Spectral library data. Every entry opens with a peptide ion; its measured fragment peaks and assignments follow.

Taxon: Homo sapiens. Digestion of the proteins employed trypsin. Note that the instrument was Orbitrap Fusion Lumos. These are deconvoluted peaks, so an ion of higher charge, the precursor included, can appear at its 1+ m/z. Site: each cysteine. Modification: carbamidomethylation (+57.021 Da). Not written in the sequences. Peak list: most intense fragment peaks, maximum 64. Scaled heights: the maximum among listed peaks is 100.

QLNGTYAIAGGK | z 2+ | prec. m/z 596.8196
productMz 110.071 I 2.10
productMz 120.081 I 5.66
productMz 129.102 I 21.63 ion y1-H2O
productMz 130.086 I 5.63 ion y1-NH3
productMz 136.075 I 6.89 ion immonium Y
productMz 147.113 I 10.14 ion y1
productMz 171.112 I 2.25
productMz 173.128 I 3.21
productMz 175.119 I 5.59
productMz 187.144 I 2.01
productMz 196.144 I 2.48
productMz 197.128 I 15.83
productMz 201.123 I 3.78
productMz 204.134 I 3.20 ion y2
productMz 214.155 I 26.61 ion a2
productMz 215.139 I 4.87
productMz 224.139 I 5.06 ion b2-H2O
productMz 225.123 I 3.12 ion b2-NH3
productMz 242.150 I 6.81 ion b2
productMz 254.146 I 3.28
productMz 261.155 I 14.43 ion y3
productMz 332.192 I 27.05 ion y4
productMz 338.182 I 17.33 ion b3-H2O
productMz 339.165 I 5.63 ion b3-NH3
productMz 396.186 I 3.12 ion b4-NH3
productMz 421.692 I 2.27
productMz 440.732 I 2.15
productMz 445.276 I 6.51 ion y5
productMz 467.243 I 4.80 ion y10-H2O++
productMz 479.225 I 5.87
productMz 497.238 I 2.11 ion b5-NH3
productMz 500.704 I 5.56
productMz 516.313 I 15.37 ion y6
productMz 531.194 I 2.23
productMz 541.899 I 2.18
productMz 561.741 I 2.22
productMz 584.590 I 2.28
productMz 642.289 I 2.39
productMz 679.378 I 34.79 ion y7
productMz 730.352 I 3.30 ion b7-H2O
productMz 733.866 I 8.81
productMz 734.122 I 2.51
productMz 780.423 I 6.94 ion y8
productMz 811.838 I 3.09
productMz 812.334 I 5.56
productMz 820.845 I 2.19
productMz 837.444 I 29.83 ion y9
productMz 843.430 I 2.33 ion b8-H2O
productMz 860.387 I 6.21
productMz 865.764 I 5.59
productMz 904.411 I 16.27
productMz 914.452 I 9.09
productMz 920.472 I 2.88
productMz 934.456 I 2.25 ion y10-NH3
productMz 951.486 I 71.68 ion y10
productMz 964.379 I 9.36
productMz 978.449 I 2.47
productMz 982.391 I 6.48
productMz 991.509 I 9.20
productMz 1064.573 I 2.61 ion y11
productMz 1078.540 I 7.31
productMz 1156.602 I 13.54
productMz 1174.619 I 100.00
productMz 1381.477 I 3.84
Match confidence: 99%

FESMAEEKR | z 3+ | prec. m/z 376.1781
productMz 120.081 I 87.55 ion immonium F
productMz 129.102 I 10.61
productMz 130.086 I 5.13
productMz 136.076 I 34.06
productMz 143.081 I 17.21
productMz 147.113 I 12.62
productMz 171.076 I 3.26
productMz 175.119 I 13.56 ion y1
productMz 186.091 I 4.86
productMz 187.144 I 6.12
productMz 189.087 I 2.35 ion int(ES-CO)
productMz 191.085 I 19.73 ion int(SM-CO)
productMz 199.071 I 3.85 ion int(ES-H2O)
productMz 201.087 I 2.95 ion int(AE)
productMz 207.626 I 3.99 ion y3-H2O++
productMz 212.103 I 2.19
productMz 217.081 I 3.04 ion int(ES)
productMz 219.079 I 7.51 ion int(SM)
productMz 219.112 I 3.34
productMz 230.150 I 4.24
productMz 244.129 I 4.99
productMz 248.160 I 22.25
productMz 249.123 I 23.73 ion a2
productMz 267.116 I 5.67
productMz 272.172 I 20.73
productMz 277.118 I 5.73 ion b2
productMz 295.111 I 3.84
productMz 303.213 I 17.24 ion y2
productMz 306.159 I 3.34
productMz 312.101 I 3.79
productMz 330.111 I 8.06
productMz 343.197 I 7.39
productMz 359.239 I 2.17
productMz 364.150 I 2.82 ion b3
productMz 379.200 I 21.40
productMz 401.149 I 2.93
productMz 412.219 I 4.50
productMz 430.276 I 9.33
productMz 432.256 I 17.77 ion y3
productMz 440.213 I 2.33
productMz 458.223 I 3.40 ion int(AEEK)
productMz 474.233 I 5.12
productMz 497.232 I 3.04
productMz 515.246 I 15.27
productMz 526.225 I 3.54
productMz 536.211 I 3.68
productMz 540.284 I 2.25
productMz 542.264 I 15.86
productMz 543.278 I 3.90
productMz 549.315 I 2.74
productMz 561.298 I 29.79 ion y4
productMz 568.272 I 6.57
productMz 586.283 I 8.86
productMz 597.260 I 3.70
productMz 614.324 I 3.11 ion y5-H2O
productMz 615.309 I 2.12 ion y5-NH3
productMz 632.335 I 100.00 ion y5
productMz 649.321 I 3.17
productMz 763.375 I 28.74 ion y6
productMz 850.408 I 30.10 ion y7
productMz 943.430 I 5.05
productMz 961.440 I 24.44 ion y8-H2O
productMz 979.453 I 6.12 ion y8
productMz 1125.544 I 6.44
Match confidence: 99%